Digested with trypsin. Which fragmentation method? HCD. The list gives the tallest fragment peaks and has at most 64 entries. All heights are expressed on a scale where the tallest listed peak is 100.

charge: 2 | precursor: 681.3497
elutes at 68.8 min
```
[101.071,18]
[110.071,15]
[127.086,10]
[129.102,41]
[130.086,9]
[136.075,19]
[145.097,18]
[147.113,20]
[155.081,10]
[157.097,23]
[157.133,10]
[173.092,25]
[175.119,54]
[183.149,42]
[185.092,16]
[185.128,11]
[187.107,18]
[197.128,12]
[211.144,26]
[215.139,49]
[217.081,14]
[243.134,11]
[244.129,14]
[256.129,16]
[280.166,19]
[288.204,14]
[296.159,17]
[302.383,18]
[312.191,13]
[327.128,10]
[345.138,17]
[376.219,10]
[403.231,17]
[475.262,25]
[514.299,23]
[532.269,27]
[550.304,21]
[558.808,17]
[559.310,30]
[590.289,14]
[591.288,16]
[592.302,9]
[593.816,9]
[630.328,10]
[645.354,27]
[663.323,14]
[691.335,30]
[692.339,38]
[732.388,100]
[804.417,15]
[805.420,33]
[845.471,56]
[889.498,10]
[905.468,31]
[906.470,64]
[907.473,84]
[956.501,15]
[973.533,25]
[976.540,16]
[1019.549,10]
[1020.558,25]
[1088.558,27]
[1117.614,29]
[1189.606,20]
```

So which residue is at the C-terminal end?
Arginine, written R.

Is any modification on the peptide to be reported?
No, there is none to report.

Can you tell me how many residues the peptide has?
12 residues in total.

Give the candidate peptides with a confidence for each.
ATTDQLSLEVER
Match confidence: 99%

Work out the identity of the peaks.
{"175.119": "y1", "403.231": "y3", "532.269": "y4", "645.354": "y5", "732.388": "y6", "845.471": "y7", "973.533": "y8", "1088.558": "y9", "1189.606": "y10", "173.092": "b2", "956.501": "y8-NH3", "155.081": "b2-H2O", "256.129": "b3-H2O", "145.097": "a2", "327.128": "internal TDQ-H2O", "345.138": "internal TDQ", "101.071": "Q immonium"}
Likely co-fragmented peptide: VGSPLTLTDAQTR (2+), giving b2 157.097, b3 244.129, y4 475.262, y5 590.289, y6 691.335, y7 804.417, y8 905.468